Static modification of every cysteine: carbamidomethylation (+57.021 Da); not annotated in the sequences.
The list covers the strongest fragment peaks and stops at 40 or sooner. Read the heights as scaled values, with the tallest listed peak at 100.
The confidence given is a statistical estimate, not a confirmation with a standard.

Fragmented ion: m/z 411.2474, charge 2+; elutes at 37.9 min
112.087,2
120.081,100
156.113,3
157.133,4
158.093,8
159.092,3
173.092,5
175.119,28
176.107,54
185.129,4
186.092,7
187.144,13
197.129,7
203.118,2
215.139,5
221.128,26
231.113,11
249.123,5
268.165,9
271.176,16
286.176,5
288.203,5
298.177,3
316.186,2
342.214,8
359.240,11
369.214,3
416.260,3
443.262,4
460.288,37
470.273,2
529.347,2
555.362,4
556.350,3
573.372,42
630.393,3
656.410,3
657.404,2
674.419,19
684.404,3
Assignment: FTLTALR
Confidence: 0.99
Alternatives: nothing close
Modifications: none | Molecular formula: C38H64N10O10 | Theoretical neutral mass: 820.4807 Da | Explained intensity: 82% | Measured neutral mass: 820.480 Da
Peak assignments: 112.087 [Imm-R-NH3], 120.081 [Imm-F], 157.133 [int(AL-CO)], 158.093 [y1-NH3], 173.092 [int(TA)], 175.119 [y1], 185.129 [int(AL)], 187.144 [int(TL-CO)], 197.129 [int(TL-H2O)], 215.139 [int(TL)], 221.128 [a2], 231.113 [b2-H2O], 249.123 [b2], 268.165 [int(LTA-H2O)], 271.176 [y2-NH3], 286.176 [int(LTA)], 288.203 [y2], 298.177 [int(TLT-H2O)], 316.186 [int(TLT)], 342.214 [y3-NH3], 359.240 [y3], 443.262 [y4-NH3], 460.288 [y4], 555.362 [y5-H2O], 556.350 [y5-NH3], 573.372 [y5], 656.410 [y6-H2O], 674.419 [y6]

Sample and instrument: Sample details: run type: standard. Ions fragmented via HCD. The peptides are synthetic standards.